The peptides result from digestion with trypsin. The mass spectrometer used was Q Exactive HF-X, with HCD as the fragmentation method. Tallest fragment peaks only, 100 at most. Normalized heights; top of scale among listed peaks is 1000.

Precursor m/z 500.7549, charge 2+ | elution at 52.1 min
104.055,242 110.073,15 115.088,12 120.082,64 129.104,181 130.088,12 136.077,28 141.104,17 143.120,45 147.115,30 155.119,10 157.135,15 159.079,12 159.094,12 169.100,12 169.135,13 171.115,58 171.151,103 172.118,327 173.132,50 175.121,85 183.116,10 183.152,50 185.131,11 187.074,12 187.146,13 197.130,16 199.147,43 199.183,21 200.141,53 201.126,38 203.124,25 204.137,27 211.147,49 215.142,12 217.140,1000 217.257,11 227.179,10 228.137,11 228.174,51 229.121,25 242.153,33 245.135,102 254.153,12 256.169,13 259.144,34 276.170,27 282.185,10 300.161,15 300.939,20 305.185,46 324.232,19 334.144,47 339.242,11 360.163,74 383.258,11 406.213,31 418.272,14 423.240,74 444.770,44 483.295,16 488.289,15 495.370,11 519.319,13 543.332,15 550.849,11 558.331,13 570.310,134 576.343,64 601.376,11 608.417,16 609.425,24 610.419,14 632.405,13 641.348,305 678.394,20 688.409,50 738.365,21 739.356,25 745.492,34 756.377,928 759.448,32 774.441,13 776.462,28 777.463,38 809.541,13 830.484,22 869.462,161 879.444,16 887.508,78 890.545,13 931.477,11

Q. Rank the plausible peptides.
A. MIDAFFTR, probability 99%

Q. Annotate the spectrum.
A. 104.06 -> M immonium | 120.08 -> F immonium | 159.08 -> int DA-CO | 175.12 -> y1 | 187.07 -> int DA | 201.13 -> int ID-CO | 217.14 -> a2 | 229.12 -> int ID | 245.14 -> b2 | 259.14 -> y2-NH3 | 276.17 -> y2 | 300.16 -> int IDA | 334.14 -> int DAF | 360.16 -> b3 | 406.21 -> y3-NH3 | 423.24 -> y3 | 570.31 -> y4 | 641.35 -> y5 | 738.37 -> y6-H2O | 739.36 -> y6-NH3 | 756.38 -> y6 | 869.46 -> y7

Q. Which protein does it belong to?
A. YitT family protein (KII88_07570, A0AB35G0A6, Leuconostoc gelidum), residues 193 to 200; it is shared, with other genes numbering 1.

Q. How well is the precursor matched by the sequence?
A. Using the theoretical m/z of 500.7497, one obtains an error of +10.4 ppm.

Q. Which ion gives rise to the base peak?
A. The signal at m/z 217.140 corresponds to a2, namely the first 2 residues (MI), charge 1+, minus CO.